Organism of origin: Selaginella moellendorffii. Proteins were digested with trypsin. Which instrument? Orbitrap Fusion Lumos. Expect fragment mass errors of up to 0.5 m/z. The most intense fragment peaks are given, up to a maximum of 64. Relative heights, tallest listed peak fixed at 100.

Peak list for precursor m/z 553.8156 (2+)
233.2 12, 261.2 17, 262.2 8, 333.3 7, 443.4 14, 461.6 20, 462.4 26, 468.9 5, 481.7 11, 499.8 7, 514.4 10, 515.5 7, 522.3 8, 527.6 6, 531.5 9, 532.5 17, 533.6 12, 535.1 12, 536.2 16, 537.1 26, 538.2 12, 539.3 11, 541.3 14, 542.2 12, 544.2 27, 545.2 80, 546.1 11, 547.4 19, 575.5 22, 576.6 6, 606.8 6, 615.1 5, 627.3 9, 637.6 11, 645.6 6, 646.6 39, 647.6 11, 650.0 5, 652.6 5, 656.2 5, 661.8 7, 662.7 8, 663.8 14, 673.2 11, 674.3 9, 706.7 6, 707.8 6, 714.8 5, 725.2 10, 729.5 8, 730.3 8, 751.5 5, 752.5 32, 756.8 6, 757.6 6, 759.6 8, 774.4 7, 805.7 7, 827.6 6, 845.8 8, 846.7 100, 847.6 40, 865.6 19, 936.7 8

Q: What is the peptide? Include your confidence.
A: FISIALEASR [99%]

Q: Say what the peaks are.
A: 233.2 is a2, 261.2 is b2, 333.3 is y3, 443.4 is b4-H2O, 461.6 is b4, 462.4 is y4, 514.4 is b5-H2O, 532.5 is b5, 545.2 is precursor-H2O 2+, 575.5 is y5, 576.6 is y5 isotope, 645.6 is b6, 646.6 is y6, 647.6 is y6 isotope, 759.6 is y7, 774.4 is b7, 827.6 is b8-H2O, 846.7 is y8, 847.6 is y8 isotope

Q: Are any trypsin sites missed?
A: No site was missed.

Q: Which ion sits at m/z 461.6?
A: The ion observed at m/z 461.6 is b4. It represents the first 4 residues (FISI), charge 1+.

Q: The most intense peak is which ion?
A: m/z 846.7: y8, the last 8 residues (SIALEASR), charge 1+.

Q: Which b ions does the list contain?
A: b2, b4, b5, b6 and b7.